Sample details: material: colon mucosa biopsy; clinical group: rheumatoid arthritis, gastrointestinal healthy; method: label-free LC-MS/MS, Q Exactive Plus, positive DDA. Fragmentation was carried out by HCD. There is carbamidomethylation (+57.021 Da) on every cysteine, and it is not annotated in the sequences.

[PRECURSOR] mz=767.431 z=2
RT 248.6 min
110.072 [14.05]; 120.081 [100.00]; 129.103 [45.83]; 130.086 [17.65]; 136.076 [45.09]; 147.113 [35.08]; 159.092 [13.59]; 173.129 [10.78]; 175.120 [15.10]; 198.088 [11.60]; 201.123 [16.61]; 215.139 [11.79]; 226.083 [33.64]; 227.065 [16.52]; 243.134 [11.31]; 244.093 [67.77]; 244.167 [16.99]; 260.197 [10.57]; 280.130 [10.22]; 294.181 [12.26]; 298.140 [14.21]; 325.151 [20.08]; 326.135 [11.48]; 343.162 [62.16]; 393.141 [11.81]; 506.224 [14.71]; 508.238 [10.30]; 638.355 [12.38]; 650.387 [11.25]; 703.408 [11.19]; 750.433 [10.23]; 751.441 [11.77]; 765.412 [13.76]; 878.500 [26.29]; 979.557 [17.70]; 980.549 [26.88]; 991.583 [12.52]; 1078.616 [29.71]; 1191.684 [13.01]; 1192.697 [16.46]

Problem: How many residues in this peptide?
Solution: The peptide has 13 residues.

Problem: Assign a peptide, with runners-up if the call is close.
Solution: QDVLSLLDNYLIK
Posterior probability: 0.99

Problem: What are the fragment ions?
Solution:
244.09  b_2
343.16  b_3
129.10  y_1-H2O
136.08  imm. Y
147.11  y_1
226.08  b_2-H2O
1078.62  y_9
878.50  y_7
325.15  b_3-H2O
130.09  y_1-NH3
201.12  int. LS
227.07  b_2-NH3
506.22  int. LDNY
765.41  y_6
991.58  y_8
638.36  b_6-H2O
393.14  int. DNY
751.44  b_7-H2O
326.14  b_3-NH3
650.39  y_5
173.13  int. LS-CO
260.20  y_2

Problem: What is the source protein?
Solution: 14-3-3 protein gamma (YWHAG, P61981), residues 98 to 110.

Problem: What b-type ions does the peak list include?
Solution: b2 and b3.

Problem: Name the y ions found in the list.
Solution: y1, y2, y5, y6, y7, y8 and y9.